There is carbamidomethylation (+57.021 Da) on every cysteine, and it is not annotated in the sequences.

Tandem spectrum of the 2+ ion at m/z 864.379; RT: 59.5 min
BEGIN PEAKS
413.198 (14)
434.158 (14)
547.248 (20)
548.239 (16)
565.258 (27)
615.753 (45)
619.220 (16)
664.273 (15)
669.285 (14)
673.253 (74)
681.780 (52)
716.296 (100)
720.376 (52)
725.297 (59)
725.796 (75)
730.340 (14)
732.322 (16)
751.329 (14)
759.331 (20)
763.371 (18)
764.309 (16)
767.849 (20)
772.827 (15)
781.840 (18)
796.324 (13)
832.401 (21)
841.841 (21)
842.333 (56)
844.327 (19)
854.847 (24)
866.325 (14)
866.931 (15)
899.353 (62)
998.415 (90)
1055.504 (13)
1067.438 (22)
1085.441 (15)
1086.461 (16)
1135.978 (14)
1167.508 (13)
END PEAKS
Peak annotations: b13-18^2 (716.296); b9 (998.415); b13^2 isotope (725.796); b6 (673.253); b8 (899.353); b13^2 (725.297); b12^2 (681.780); b11-18^2 (615.753); b10-18 (1067.438); b14^2 (781.840); b10 (1085.441); b14-18^2 (772.827); y6 (730.340); y9 (1055.504)
Possible peptides: {"FSHDADPEVSYNSIF": 0.99}
Modified residues: none
Elemental formula: C78H106N18O27
Explained intensity: 56%
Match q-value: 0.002
Source protein: 26S proteasome non-ATPase regulatory subunit 2 (PSMD2, Q13200)
Residues: 713-727
Organism: Homo sapiens
Order taken from the database: F1-D6, P7-E8, Y11-N12

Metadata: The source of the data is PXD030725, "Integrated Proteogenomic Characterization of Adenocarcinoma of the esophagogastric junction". The sample material stems from Homo sapiens. Recorded for this sample: material: esophagogastric junction tissue. Protein cleavage by trypsin. Instrument | autoflex.